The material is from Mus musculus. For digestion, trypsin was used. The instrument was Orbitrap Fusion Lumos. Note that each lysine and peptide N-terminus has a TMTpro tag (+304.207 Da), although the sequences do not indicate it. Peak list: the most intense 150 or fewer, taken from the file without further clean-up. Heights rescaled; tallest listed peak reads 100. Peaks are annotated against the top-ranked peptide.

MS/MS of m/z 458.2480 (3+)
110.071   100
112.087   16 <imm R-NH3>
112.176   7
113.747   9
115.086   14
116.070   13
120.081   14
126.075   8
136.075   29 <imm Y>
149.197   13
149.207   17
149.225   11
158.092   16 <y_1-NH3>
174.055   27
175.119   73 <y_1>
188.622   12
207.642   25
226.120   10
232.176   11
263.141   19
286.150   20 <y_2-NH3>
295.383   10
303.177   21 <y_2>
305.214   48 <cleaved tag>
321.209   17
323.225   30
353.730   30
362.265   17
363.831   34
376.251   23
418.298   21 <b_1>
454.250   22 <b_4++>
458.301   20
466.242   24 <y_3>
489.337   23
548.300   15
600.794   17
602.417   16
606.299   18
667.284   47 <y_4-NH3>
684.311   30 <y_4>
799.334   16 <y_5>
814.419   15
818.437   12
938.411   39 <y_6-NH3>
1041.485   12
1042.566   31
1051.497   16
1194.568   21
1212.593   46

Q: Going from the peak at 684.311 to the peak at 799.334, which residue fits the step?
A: A difference of 115.023 is observed; it matches aspartate (D), residue mass 115.027.

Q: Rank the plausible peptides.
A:
* IRDW(diox)YQR: fairly confident

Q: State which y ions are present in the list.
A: y1, y2, y3, y4 and y5.